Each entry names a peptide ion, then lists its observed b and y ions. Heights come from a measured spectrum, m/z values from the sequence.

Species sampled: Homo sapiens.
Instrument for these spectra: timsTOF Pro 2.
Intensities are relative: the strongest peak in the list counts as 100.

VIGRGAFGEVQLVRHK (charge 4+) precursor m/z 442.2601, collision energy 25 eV
390.746 93 y6++
440.273 80 y3
440.280 62 y7++
533.312 72 y9++
539.341 68 y4
554.341 24 b6
606.846 70 y10++
614.346 9 b12++
642.365 59 y11++
652.425 49 y5
670.875 71 y12++
701.409 47 b7
777.437 40 y14++
780.484 59 y6
879.552 100 y7
887.473 28 b9
1065.616 47 y9
1212.685 47 y10

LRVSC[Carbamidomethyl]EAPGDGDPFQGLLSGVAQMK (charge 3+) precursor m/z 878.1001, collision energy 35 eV
278.153 62 y2
373.187 12 b6++
406.212 40 y3
477.249 37 y4
566.313 50 y11++
576.317 29 y5
629.280 61 b12++
633.339 47 y6
639.847 40 y12++
677.806 100 b13++
688.374 54 y13++
720.371 53 y7
745.366 63 b6
745.887 31 y14++
751.341 47 b14++
774.398 35 y15++
815.370 34 b15++
816.403 73 b7
831.911 35 y16++
833.455 43 y8
843.881 43 b16++
860.422 98 y17++
900.423 52 b17++
908.949 80 y18++
944.467 41 y19++
946.539 4 y9
956.965 55 b18++
1000.481 40 b19++
1003.560 69 y10
1008.988 11 y20++
1028.991 61 b20++
1078.526 56 b21++
1114.044 94 b22++
1131.619 34 y11
1182.054 50 y23++
1243.594 27 b24++
1257.553 41 b12
1260.104 57 y24++
1278.688 37 y12
1375.740 25 y13
1501.674 23 b14
1629.733 12 b15

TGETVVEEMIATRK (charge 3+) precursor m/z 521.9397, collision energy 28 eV
288.119 83 b3
389.167 100 b4
404.262 11 y3
424.737 85 y7++
475.299 82 y4
488.235 45 b5
489.258 33 y8++
538.792 97 y9++
587.304 34 b6
588.326 78 y10++
588.383 87 y5
638.850 53 y11++
703.371 85 y12++
716.346 44 b7
719.423 94 y6
731.882 85 y13++
845.389 44 b8
848.466 49 y7
977.508 76 y8
1076.577 39 y9
1160.550 38 b11
1276.693 50 y11

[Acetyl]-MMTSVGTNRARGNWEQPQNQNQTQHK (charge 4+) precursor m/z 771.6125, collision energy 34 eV
412.230 62 y3
513.278 51 y4
611.800 84 y10++
624.303 49 b11++
641.337 55 y5
755.379 100 y6
867.396 53 b15++
931.425 55 b16++
1043.981 90 b18++

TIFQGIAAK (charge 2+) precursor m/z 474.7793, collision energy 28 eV
289.187 7 y3
362.207 3 b3
402.271 11 y4
459.293 21 y5
490.266 3 b4
547.287 7 b5
587.351 14 y6
734.420 100 y7
847.504 5 y8

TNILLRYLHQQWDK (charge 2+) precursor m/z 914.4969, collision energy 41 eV
329.182 46 b3
442.266 88 b4
448.219 79 y3
576.278 28 y4
704.336 35 y5
711.451 45 b6
841.395 100 y6
874.515 73 b7
987.599 41 b8
1117.542 51 y8
1124.657 32 b9
1386.728 35 y10

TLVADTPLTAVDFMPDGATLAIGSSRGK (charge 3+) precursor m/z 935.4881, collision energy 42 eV
296.164 47 y6++
314.207 100 b3
360.235 18 y3
385.245 36 b4
500.271 39 b5
591.321 27 y6
601.319 45 b6
665.360 30 y14++
704.405 32 y7
804.414 41 y16++
811.456 28 b8
911.462 50 y18++
912.504 41 b9
946.980 31 y19++
983.541 29 b10
997.504 43 y20++
1082.609 32 b11
1102.573 34 y22++
1117.632 25 y12
1153.096 51 y23++
1197.636 43 b12
1210.610 24 y24++
1246.129 62 y25++
1295.663 19 y26++
1329.676 29 b27++
1329.712 38 y14
1344.705 16 b13
1607.821 13 y16

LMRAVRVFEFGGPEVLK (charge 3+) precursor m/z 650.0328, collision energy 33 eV
260.197 36 y2
642.382 23 y6
653.858 51 b11++
682.369 30 b12++
699.404 35 y7
727.440 9 b6
795.417 100 b14++
826.508 20 b7
844.951 47 b15++
846.472 34 y8
901.493 48 b16++
1221.651 29 y11

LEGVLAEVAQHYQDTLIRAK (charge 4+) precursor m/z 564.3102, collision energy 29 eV
218.150 21 y2
243.134 23 b2
244.171 23 y4++
300.155 59 b3
351.237 23 y6++
374.251 29 y3
399.224 13 b4
408.751 21 y7++
487.335 24 y4
512.308 16 b5
554.311 24 y9++
583.345 16 b6
600.419 16 y5
622.841 14 y10++
686.870 35 y11++
701.467 15 y6
712.388 17 b7
722.389 48 y12++
771.923 47 y13++
811.456 10 b8
816.494 24 y7
836.444 42 y14++
871.963 100 y15++
928.505 89 y16++
944.552 4 y8
978.039 12 y17++
1006.550 12 y18++
1107.616 17 y9
1244.675 7 y10
1443.770 7 y12

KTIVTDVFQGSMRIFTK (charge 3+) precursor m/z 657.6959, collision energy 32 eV
248.160 4 y2
395.229 38 y3
442.302 58 b4
452.761 43 b8++
508.313 51 y4
543.350 45 b5
607.821 49 y10++
657.355 57 y11++
658.377 100 b6
714.869 42 y12++
732.387 66 b13++
757.445 41 b7
765.393 46 y13++
788.929 40 b14++
814.927 61 y14++
862.464 60 b15++
871.469 50 y15++
882.487 44 y7
912.987 49 b16++
921.993 54 y16++
939.508 21 y8
1032.572 43 b9
1067.567 55 y9
1214.635 9 y10
1313.703 30 y11
1428.730 24 y12

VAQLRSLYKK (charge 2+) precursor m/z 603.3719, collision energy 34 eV
275.208 100 y2
299.171 69 b3
438.271 71 y3
568.357 55 b5
638.387 50 y5
655.389 91 b6
768.473 60 b7
931.536 79 b8
1035.631 34 y8
1059.631 51 b9

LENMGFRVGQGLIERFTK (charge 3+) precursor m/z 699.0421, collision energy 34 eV
243.134 35 b2
357.177 50 b3
395.229 34 y3
474.242 51 b8++
488.217 30 b4
502.753 4 b9++
551.330 40 y4
574.825 46 y10++
680.373 46 y5
702.410 41 y12++
793.457 24 y6
804.454 4 y14++
848.408 19 b7
850.949 46 b15++
869.975 56 y15++
906.541 30 y7
924.483 45 b16++
926.996 100 y16++
963.562 60 y8
975.007 24 b17++
991.517 56 y17++
1091.621 17 y9
1148.642 16 y10
1189.578 16 b11
1302.662 13 b12

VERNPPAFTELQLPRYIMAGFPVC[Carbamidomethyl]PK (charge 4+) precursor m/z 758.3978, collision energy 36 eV
244.166 45 y2
404.196 63 y3
499.262 27 b4
503.265 39 y4
503.746 46 y9++
506.764 77 b9++
571.285 43 b10++
596.315 48 b5
600.317 100 y5
627.828 62 b11++
691.857 68 b12++
693.368 46 b6
747.386 39 y6
748.399 43 b13++
764.405 58 b7
768.397 61 y13++
804.407 57 y7
824.939 54 y14++
875.444 63 y8
888.968 57 y15++
911.473 44 b8
945.510 55 y16++
956.507 31 b16++
1006.485 67 y9
1010.031 34 y17++
1012.521 18 b9
1013.049 50 b17++
1060.555 70 y18++
1078.570 38 b18++
1114.088 84 b19++
1134.089 38 y19++
1141.564 27 b10
1142.599 45 b20++
1216.133 27 b21++
1218.134 33 y21++
1254.648 29 b11
1382.706 16 b12
1495.790 37 b13